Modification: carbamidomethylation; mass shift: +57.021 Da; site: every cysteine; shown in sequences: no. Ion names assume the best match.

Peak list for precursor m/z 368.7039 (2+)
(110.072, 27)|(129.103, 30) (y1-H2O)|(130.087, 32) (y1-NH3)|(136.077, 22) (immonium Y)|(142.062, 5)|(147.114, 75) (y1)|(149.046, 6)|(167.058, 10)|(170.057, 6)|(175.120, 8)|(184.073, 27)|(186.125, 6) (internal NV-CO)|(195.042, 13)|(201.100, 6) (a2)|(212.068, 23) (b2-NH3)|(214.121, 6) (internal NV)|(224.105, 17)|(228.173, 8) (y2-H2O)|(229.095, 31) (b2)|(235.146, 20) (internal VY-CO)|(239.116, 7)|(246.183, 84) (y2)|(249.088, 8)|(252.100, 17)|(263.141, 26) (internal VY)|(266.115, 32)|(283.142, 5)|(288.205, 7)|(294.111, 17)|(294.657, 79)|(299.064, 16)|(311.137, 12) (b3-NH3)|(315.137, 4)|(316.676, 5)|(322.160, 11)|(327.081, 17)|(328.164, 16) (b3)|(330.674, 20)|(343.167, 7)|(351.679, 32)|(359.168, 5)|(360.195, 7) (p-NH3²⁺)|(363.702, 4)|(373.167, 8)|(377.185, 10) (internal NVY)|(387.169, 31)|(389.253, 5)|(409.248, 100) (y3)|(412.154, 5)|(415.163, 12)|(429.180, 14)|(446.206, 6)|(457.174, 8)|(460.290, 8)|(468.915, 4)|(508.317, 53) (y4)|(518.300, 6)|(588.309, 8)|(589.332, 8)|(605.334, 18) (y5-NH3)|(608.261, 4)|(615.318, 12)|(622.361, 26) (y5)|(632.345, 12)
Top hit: NNVYVK (prob. 99%)
Chemical formula: C33H53N9O10 | Monoisotopic mass: 735.3915 Da | Mass error: +2.3 ppm | Bond coverage: 5 of 5 | From protein: Integrin beta-8 (ITGB8, P26012) | Taxon: Homo sapiens | Observed mass: 735.393 Da

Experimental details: Species sampled: Homo sapiens. Peptides were generated by digestion with trypsin. Precursors were fragmented using HCD.